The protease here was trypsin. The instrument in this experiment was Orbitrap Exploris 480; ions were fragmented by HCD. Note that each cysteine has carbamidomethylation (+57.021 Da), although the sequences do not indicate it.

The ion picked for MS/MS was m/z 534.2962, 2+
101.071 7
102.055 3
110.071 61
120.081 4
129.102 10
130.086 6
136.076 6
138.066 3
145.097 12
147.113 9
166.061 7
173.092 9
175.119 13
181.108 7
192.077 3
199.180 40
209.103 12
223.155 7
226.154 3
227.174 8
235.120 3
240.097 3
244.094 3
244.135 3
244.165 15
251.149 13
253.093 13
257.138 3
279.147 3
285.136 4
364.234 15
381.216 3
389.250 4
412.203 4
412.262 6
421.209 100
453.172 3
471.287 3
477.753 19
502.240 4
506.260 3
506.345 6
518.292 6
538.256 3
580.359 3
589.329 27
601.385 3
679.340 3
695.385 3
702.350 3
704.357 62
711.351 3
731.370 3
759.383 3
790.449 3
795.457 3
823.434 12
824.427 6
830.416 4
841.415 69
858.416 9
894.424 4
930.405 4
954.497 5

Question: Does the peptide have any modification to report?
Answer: No reportable modification.

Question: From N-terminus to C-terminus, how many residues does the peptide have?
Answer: It contains 9 residues.

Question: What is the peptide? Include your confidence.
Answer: IIHDAELTR [confident]

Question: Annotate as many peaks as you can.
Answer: 421.209 y7^2 | 841.415 y7 | 704.357 y6 | 110.071 imm. H | 199.180 a2 | 589.329 y5 | 477.753 y8^2 | 364.234 b3 | 251.149 internal IH | 253.093 internal HD | 175.119 y1 | 227.174 b2 | 223.155 internal IH-CO | 518.292 y4 | 954.497 y8 | 389.250 y3 | 412.203 y7-H2O^2 | 453.172 internal HDAE | 679.340 b6 | 102.055 imm. E

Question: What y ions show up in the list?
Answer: y1, y3, y4, y5, y6, y7 and y8.

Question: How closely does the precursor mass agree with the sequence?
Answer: By calculation the m/z is 534.2958, which means an error of +0.7 ppm.